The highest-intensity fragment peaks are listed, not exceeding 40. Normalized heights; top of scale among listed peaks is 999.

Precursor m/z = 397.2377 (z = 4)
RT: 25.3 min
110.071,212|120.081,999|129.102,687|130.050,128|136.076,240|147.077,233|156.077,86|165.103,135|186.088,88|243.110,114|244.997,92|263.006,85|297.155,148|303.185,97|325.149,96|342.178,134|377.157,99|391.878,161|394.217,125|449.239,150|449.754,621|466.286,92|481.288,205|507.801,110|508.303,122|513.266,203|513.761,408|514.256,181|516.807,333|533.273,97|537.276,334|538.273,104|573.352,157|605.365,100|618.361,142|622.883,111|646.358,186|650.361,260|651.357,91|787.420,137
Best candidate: ANGVVLATEKKQKSI
Confidence in the match: probable
Other contenders: none
Elemental formula: C69H124N20O22; Precursor mass error: +1.1 ppm; Protein: Proteasome subunit alpha type-2 (PSMA2, P25787); Organism: Homo sapiens; Observed mass: 1584.922 Da
Explained peaks: 516.807 y(9)^2, 481.288 y(8)^2, 573.352 y(10)^2, 342.178 b(4), 508.303 y(9)-18^2 13C, 243.110 b(3), 622.883 y(11)^2, 507.801 y(9)-18^2, 325.149 b(4)-17, 186.088 b(2)

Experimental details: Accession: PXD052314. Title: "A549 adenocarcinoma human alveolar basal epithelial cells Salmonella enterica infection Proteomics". Species in the dataset: Escherichia coli and Homo sapiens. Sample details: strain: A549; material: cells. Note that the peptides were measured with no protease digestion. Instrument and fragmentation method: Orbitrap Exploris 480, HCD.